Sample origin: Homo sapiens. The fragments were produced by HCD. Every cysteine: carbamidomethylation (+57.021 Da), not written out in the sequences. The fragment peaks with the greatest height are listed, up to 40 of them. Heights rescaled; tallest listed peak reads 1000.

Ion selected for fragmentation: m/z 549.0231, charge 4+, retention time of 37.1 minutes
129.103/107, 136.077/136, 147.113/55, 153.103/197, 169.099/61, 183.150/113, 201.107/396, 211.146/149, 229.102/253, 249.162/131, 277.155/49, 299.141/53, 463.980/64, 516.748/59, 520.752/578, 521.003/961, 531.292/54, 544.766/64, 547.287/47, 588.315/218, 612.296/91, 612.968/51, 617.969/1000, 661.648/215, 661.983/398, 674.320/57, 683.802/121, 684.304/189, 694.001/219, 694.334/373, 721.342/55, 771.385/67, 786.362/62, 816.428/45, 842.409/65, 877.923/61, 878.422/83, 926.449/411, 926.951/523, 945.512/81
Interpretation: LPMPAIEHEHLNHYNSYK, probability 0.90
Modifications: none
Formula: C99H145N27O28S
Calculated monoisotopic mass: 2192.0473 Da
Matched intensity: 71%
Observed mass: 2192.063 Da
Identified fragments:
129.103/107 <y1-H2O>, 136.077/136 <imm(Y)>, 147.113/55 <y1>, 153.103/197 <unknown>, 169.099/61 <unknown>, 183.150/113 <a2>, 201.107/396 <unknown>, 211.146/149 <b2>, 229.102/253 <unknown>, 249.162/131 <unknown>, 277.155/49 <unknown>, 299.141/53 <unknown>, 463.980/64 <unknown>, 516.748/59 <unknown>, 520.752/578 <y17++++>, 521.003/961 <y17++++ isotope>, 531.292/54 <unknown>, 544.766/64 <prec-NH3++++>, 547.287/47 <unknown>, 588.315/218 <unknown>, 612.296/91 <unknown>, 612.968/51 <unknown>, 617.969/1000 <y15+++>, 661.648/215 <y16+++>, 661.983/398 <y16+++ isotope>, 674.320/57 <y5>, 683.802/121 <unknown>, 684.304/189 <unknown>, 694.001/219 <y17+++>, 694.334/373 <y17+++ isotope>, 721.342/55 <y11++>, 771.385/67 <unknown>, 786.362/62 <unknown>, 816.428/45 <unknown>, 842.409/65 <y13++>, 877.923/61 <y14++>, 878.422/83 <y14++ isotope>, 926.449/411 <y15++>, 926.951/523 <y15++ isotope>, 945.512/81 <unknown>